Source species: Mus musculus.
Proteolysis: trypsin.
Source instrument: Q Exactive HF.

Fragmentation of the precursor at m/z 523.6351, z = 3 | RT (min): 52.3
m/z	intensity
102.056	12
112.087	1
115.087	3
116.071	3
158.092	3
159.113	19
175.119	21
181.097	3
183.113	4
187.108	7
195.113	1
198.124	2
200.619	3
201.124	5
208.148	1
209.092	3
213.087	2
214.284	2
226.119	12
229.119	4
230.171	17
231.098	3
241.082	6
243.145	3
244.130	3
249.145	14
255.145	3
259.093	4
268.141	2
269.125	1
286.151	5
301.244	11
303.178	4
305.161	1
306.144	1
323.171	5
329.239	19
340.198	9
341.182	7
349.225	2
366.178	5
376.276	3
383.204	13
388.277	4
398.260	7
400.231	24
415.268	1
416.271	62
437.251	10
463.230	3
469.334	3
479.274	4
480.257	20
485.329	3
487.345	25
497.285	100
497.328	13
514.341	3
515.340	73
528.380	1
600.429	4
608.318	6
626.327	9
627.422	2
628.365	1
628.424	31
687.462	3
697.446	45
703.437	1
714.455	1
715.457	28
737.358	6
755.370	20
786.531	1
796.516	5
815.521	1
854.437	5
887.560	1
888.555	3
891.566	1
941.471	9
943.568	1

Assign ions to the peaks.
497.285 y4+; 515.340 b3+; 416.271 b2+; 697.446 b5-H2O+; 628.424 b4+; 715.457 b5+; 487.345 a3+; 400.231 y3+; 175.119 y1+; 480.257 y4-NH3+; 755.370 y6+; 159.113 int(SV-CO); 329.239 b1+; 230.171 whole tag; 249.145 y4++; 383.204 y3-NH3+; 497.328 b3-H2O+; 102.056 imm(E); 226.119 int(PQ); 301.244 a1+; 626.327 y5+; 941.471 y8+; 398.260 b2-H2O+; 187.108 int(SV); 608.318 y5-H2O+; 737.358 y6-H2O+; 241.082 int(EE-H2O); 201.124 int(IS); 323.171 int(PPQ); 286.151 y2-NH3+; 796.516 b6-H2O+; 854.437 y7+; 479.274 y4-H2O+; 183.113 int(IS-H2O); 388.277 a2+; 303.178 y2+; 259.093 int(EE); 229.119 int(VE); 600.429 a4+; 231.098 int(EE-CO); 687.462 a5+; 200.619 y3++; 158.092 y1-NH3+; 198.124 int(PQ-CO); 943.568 b7+; 195.113 int(PP); 112.087 imm(R-NH3)

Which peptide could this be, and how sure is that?
  (+229.16)-VSVISVEEPPQR (confidence 99%)